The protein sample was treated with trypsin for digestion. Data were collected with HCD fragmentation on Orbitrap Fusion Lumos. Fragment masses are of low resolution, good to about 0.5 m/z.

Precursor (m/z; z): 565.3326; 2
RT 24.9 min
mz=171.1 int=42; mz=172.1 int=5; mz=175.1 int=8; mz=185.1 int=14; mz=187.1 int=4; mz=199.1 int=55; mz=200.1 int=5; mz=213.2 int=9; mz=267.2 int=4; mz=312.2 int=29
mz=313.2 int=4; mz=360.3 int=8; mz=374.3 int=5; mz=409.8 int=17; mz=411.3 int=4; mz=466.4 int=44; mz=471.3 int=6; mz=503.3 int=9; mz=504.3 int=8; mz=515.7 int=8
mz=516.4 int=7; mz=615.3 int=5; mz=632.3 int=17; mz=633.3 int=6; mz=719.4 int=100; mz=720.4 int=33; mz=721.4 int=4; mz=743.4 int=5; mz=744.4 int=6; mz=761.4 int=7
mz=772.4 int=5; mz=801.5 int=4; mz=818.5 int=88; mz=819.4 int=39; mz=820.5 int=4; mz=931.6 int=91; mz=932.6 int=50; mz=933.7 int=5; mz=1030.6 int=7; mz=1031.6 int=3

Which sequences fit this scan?
VVIVSEEAKR
Reliability: confident, 99%

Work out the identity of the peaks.
a2+: 171.1
y1+: 175.1
b2+: 199.1
b3+: 312.2
y6++: 360.3
y3+: 374.3
y7++: 409.8
b4+: 411.3
y8++: 466.4
y4+: 503.3
y9++: 515.7
y5-NH3+: 615.3
y5+: 632.3
y5+ 13C: 633.3
y6+: 719.4
y6+ 13C: 720.4
y7-NH3+: 801.5
y7+: 818.5
y7+ 13C: 819.4
y8+: 931.6
y8+ 13C: 932.6
y9+: 1030.6
y9+ 13C: 1031.6

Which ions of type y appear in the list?
y1, y3, y4, y5, y6, y7, y8 and y9.

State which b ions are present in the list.
b2, b3 and b4.

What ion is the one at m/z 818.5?
The ion y7+ gives the peak at m/z 818.5; it corresponds to the last 7 residues (VSEEAKR), charge 1+.